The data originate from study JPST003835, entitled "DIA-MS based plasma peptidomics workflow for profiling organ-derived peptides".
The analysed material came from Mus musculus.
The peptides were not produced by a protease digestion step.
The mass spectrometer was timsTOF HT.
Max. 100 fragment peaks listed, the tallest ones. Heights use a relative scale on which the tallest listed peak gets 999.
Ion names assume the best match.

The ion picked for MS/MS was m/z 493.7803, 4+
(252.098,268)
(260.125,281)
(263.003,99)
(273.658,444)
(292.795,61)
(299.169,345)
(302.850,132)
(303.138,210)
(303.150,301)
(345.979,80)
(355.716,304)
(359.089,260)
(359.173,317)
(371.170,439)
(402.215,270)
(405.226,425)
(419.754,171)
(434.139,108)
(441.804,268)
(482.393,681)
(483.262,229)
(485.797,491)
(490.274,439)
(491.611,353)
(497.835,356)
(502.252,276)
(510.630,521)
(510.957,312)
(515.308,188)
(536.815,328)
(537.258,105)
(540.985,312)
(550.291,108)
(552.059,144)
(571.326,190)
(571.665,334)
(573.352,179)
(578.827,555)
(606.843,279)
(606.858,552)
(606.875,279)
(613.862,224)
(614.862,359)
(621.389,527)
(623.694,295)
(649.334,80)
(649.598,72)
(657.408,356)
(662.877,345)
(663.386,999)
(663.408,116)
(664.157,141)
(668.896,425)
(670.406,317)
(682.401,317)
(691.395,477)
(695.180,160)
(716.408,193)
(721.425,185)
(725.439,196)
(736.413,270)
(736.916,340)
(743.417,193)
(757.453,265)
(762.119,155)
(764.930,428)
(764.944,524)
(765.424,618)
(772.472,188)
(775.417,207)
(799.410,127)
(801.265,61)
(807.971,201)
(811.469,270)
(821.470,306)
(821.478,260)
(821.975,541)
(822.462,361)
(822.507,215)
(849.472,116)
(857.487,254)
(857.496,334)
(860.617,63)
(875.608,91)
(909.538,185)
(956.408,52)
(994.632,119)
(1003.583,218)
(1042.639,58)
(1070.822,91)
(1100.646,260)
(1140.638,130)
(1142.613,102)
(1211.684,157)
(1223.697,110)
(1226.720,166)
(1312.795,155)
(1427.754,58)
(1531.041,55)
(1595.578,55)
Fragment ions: 303.150 (y2); 402.215 (y3); 1003.583 (y8); 1140.638 (y9); 1211.684 (y10); 662.877 (y11^2); 736.413 (y12^2); 764.930 (y13^2); 821.470 (y14^2); 571.665 (y15^3); 260.125 (b3); 483.262 (b6-18); 743.417 (b8-18); 736.916 (y12^2 M+1); 821.975 (y14^2 M+1)
Best match: SATALGFLAHKRGLFVHF
Probability: 90%
Share of listed intensity explained: 17% | Bonds covered: 10 of 17 | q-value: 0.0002 | From protein: Amine oxidase [flavin-containing] B (Maob, Q8BW75) | Neutral mass: 1971.092 Da | Order taken from the database: S1-T3, K11-F15, H17-F18